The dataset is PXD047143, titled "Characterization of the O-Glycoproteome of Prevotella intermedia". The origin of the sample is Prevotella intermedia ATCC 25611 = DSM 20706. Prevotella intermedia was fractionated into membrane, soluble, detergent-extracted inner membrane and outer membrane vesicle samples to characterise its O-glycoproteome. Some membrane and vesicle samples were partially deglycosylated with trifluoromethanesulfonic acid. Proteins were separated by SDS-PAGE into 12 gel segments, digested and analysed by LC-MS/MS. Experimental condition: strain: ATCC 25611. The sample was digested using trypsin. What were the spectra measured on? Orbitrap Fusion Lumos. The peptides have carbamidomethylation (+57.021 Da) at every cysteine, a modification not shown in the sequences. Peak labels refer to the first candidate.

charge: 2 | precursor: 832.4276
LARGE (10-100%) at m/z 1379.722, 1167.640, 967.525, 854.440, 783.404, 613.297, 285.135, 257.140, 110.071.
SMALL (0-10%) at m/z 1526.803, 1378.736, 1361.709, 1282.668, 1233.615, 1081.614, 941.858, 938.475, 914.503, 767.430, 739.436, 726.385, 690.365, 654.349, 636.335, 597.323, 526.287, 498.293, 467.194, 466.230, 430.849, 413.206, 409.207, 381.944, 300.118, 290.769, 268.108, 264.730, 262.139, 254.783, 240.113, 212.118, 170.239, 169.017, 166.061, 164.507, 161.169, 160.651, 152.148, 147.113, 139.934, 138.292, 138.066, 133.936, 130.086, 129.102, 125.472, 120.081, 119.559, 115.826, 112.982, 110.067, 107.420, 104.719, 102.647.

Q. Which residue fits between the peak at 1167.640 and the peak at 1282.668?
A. The difference is 115.028, which corresponds to asparagine (N) with deamidation, residue mass 115.027.

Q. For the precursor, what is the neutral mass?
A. 1662.841 Da, found by subtracting 1.00728 from the m/z and multiplying the difference by 2.

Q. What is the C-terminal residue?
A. K (lysine).

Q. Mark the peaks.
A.
mz,ion
110.071,Imm-H
120.081,Imm-F
129.102,y1-H2O
130.086,y1-NH3
147.113,y1
257.140,a2
262.139,y2
285.135,b2
300.118,internal PN(deam)S
409.207,y3
413.206,internal PN(deam)SL
466.230,y4
467.194,internal FGFD
526.287,b10(2+)
597.323,internal PN(deam)SLLA
613.297,y5
690.365,y13(2+)
726.385,y6
783.404,y7
854.440,y8
938.475,b9
967.525,y9
1167.640,y11
1282.668,y12
1361.709,y13-H2O
1379.722,y13

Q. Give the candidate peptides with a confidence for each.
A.
* HFPN(deam)SLLAGIFGFDK [high, 99%]

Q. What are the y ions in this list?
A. y1, y2, y3, y4, y5, y6, y7, y8, y9, y11, y12 and y13.

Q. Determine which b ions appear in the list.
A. b2, b9 and b10.

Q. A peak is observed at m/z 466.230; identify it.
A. m/z 466.230 represents y4, namely the last 4 residues (GFDK), charge 1+.